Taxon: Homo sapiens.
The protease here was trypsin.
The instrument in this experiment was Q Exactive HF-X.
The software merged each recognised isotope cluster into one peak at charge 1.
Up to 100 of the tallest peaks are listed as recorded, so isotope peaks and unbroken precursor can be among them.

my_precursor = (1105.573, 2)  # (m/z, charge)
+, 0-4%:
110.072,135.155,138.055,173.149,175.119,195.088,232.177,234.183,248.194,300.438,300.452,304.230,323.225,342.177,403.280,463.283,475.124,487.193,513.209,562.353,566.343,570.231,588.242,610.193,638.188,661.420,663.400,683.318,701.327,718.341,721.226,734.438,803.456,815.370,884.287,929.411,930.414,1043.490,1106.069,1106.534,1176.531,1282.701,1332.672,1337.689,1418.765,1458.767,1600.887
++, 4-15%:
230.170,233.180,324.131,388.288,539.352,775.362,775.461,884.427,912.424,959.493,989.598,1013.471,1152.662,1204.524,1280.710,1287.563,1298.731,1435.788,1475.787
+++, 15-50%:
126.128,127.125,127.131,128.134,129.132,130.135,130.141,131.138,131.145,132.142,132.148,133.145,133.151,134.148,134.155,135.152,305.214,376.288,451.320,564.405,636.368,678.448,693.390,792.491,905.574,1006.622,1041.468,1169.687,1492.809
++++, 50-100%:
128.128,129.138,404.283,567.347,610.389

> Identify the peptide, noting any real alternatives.
(tmtpro)-VYC(triox)GHEYTINNLK(tmtpro), probability 90%

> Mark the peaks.
b(1) 404.283 | b(2) 567.347 | reporter 129.138 | reporter 128.128 | reporter 132.148 | reporter 130.135 | reporter 129.132 | reporter 133.145 | reporter 131.138 | reporter 127.125 | y(1) 451.320 | reporter 127.131 | reporter 130.141 | reporter 131.145 | reporter 132.142 | reporter 134.155 | reporter 133.151 | reporter 135.152 | reporter 134.148 | a(1) 376.288 | reporter 128.134 | reporter 126.128 | y(4) 792.491 | whole tag 305.214 | y(2) 564.405 | y(7) 1169.687 | b(6) 1041.468 | y(10) 1492.809 | y(6) 1006.622 | y(3) 678.448 | y(5) 905.574 | a(5) 884.427 | a(2) 539.352 | y(10)-NH3 1475.787 | b(5) 912.424 | y(9) 1435.788 | y(8) 1298.731 | b(7) 1204.524 | a(6) 1013.471 | b(8)-H2O 1287.563 | y(4)-NH3 775.461 | internal GHE 324.131 | b(4) 775.362 | y(8)-H2O 1280.710 | y(7)-NH3 1152.662 | y(6)-NH3 989.598 | a(7) 1176.531 | internal GH 195.088 | y(9)-NH3 1418.765 | imm. H 110.072 | internal GHEY 487.193 | b(3) 718.341 | y(3)-NH3 661.420 | internal C(triox)GHE 475.124 | reporter 135.155 | b(11)-NH3^2 815.370 | internal INN 342.177